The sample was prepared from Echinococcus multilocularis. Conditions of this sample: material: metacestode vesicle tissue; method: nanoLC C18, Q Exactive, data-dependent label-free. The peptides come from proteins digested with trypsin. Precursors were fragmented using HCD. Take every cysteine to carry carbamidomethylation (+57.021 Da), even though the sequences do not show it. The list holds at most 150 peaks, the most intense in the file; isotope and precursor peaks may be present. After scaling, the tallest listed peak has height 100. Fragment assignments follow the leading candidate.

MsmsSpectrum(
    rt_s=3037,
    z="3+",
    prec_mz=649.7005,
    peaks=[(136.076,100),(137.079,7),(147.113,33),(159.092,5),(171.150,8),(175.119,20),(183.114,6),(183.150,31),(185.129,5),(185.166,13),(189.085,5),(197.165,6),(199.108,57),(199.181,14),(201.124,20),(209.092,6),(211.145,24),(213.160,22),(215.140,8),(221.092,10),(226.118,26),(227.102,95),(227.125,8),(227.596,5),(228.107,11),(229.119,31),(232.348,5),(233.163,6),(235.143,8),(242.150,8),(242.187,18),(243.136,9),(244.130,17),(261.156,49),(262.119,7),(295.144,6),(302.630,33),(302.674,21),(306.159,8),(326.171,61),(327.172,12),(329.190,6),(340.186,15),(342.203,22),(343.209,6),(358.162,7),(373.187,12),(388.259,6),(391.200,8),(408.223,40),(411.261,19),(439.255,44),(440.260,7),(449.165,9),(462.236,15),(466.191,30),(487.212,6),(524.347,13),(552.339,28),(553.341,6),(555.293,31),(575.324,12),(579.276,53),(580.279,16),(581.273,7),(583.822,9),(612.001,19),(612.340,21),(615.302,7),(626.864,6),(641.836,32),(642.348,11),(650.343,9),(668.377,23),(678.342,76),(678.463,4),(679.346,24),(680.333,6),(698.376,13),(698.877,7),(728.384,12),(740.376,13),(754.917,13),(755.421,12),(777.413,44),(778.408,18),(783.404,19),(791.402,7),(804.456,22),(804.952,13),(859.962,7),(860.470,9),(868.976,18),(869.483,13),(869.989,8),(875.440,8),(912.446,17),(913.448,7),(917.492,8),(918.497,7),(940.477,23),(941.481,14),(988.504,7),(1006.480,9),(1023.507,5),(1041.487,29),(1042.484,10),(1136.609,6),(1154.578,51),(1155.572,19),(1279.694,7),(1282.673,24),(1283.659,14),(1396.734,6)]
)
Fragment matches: [(147.11, "y_1"), (261.16, "y_2"), (408.22, "y_3"), (555.29, "y_4"), (668.38, "y_5"), (783.40, "y_6"), (912.45, "y_7"), (1041.49, "y_8"), (1154.58, "y_9"), (1282.67, "y_10"), (641.84, "y_10++"), (698.38, "y_11++"), (754.92, "y_12++"), (804.46, "y_13++"), (868.98, "y_14++"), (612.00, "y_15+++"), (211.15, "b_2"), (340.19, "b_3"), (439.26, "b_4"), (552.34, "b_5"), (244.13, "y_2-NH3"), (391.20, "y_3-NH3"), (859.96, "y_14-H2O++"), (860.47, "y_14-NH3++"), (388.26, "b_7-H2O++"), (183.15, "a_2"), (411.26, "a_4"), (524.35, "a_5"), (326.17, "int(PEV)"), (342.20, "int(EVL)"), (358.16, "int(EDL)"), (327.17, "int(PEV) iso1"), (343.21, "int(EVL) iso1"), (440.26, "b_4 iso1"), (553.34, "b_5 iso1"), (612.34, "y_15+++ iso1"), (698.88, "y_11++ iso1"), (755.42, "y_12++ iso1"), (804.95, "y_13++ iso1"), (869.48, "y_14++ iso1"), (869.99, "y_14++ iso2"), (913.45, "y_7 iso1"), (1042.48, "y_8 iso1"), (1155.57, "y_9 iso1")]
Rank 1: LPEVLIKLEEDLFFNK
Chance of being right: 99%
Could also be: none close
PTMs: none | Formula: C93H147N19O26 | Theoretical neutral mass: 1946.0765 Da | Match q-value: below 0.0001 | Source protein: arginine--tRNA ligase (EmuJ_000348100, A0A068XVN0) | Location: 583-598 | Organism: Echinococcus multilocularis | Measured neutral mass: 1946.080 Da | Order not shown by the fragments: none
Probable second peptide in the scan: YGIQITDSQYVVLCMR [z=3] - y_1 175.12, b_2 221.09, y_2 306.16, b_4 462.24, y_3 466.19, y_4 579.28, y_5 678.34, y_6 777.41, y_7 940.48, b_9 1006.48